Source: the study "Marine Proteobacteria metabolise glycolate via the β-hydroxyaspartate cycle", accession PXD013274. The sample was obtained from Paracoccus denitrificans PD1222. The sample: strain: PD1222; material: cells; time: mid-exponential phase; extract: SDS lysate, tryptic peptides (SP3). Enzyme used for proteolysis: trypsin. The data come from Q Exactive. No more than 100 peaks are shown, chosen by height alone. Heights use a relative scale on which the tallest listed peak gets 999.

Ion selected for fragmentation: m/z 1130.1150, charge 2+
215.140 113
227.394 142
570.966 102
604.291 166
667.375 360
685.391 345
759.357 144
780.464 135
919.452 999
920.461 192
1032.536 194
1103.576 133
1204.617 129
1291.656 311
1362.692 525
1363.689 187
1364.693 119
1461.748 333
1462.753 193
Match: TLLGSAAALVASTALPAFAQEEK
Est. probability: 90%
Modified residues: none
Elemental formula: C101H167N25O33
Calculated mass: 2258.2158 Da
Share of listed intensity explained: 92%
Backbone bonds with an ion: 10 of 22
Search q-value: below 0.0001
Precursor neutral mass: 2258.215 Da
Stretches of unproven order: T1-L2, L3-A8, P16-F18, A19-K23
What each peak is: y5 604.291, y8 919.452, y9 1032.536, y10 1103.576, y11 1204.617, y12 1291.656, y13 1362.692, y14 1461.748, b2 215.140, b8 685.391, b8-H2O 667.375, b9-H2O 780.464, y8 isotope 920.461, y13 isotope 1363.689, y13 2nd isotope 1364.693, y14 isotope 1462.753